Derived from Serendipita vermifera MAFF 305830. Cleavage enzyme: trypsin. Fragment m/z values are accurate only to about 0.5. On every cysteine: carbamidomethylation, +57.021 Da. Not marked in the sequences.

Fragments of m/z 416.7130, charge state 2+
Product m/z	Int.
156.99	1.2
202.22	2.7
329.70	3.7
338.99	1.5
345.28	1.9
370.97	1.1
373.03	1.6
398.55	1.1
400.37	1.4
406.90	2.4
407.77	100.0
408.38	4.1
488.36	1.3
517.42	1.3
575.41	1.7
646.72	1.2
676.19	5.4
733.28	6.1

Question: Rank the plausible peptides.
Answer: VGTDDLGR
ID confidence: very high

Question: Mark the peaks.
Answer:
ion	m/z
y6	676.19
y7	733.28
parent-H2O^2+	407.77

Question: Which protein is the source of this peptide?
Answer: Superoxide dismutase [Cu-Zn] (M408DRAFT_15679, A0A0C3BF15), residues 130 to 137.

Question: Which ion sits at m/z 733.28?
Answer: At m/z 733.28: y7, corresponding to the last 7 residues (GTDDLGR), charge 1+.

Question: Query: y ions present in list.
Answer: y6 and y7.

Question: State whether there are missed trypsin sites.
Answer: Missed sites: 0.